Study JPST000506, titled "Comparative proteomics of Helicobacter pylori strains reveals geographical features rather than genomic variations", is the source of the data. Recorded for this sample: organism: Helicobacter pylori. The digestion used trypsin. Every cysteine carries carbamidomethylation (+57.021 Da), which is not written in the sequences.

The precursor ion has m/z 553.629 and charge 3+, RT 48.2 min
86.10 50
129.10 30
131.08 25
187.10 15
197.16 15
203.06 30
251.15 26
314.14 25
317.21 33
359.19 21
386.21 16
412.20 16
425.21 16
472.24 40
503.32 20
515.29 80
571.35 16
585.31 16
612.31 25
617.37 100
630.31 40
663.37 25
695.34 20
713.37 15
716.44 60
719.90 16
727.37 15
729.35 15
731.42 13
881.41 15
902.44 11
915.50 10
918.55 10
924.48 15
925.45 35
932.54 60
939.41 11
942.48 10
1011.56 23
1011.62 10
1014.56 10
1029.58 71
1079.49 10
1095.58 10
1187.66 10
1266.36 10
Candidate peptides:
  SDIGVGTPSEVNSVLGK	near certain, 99%
Elemental formula: C70H119N19O27
Cleavages seen: 8 of 16
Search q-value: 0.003
Specificity: one end was not made by the enzyme
Peaks accounted for: L/I immonium (86.10); y1-H2O (129.10); y2-NH3 (187.10); b2 (203.06); internal-PSE (314.14); y3 (317.21); b5 (472.24); y5 (503.32); y12-H2O++ (585.31); b7-H2O (612.31); y6 (617.37); b7 (630.31); y14-H2O++ (663.37); y7 (716.44); y15-H2O++ (719.90); b8 (727.37); y10-H2O (1011.56)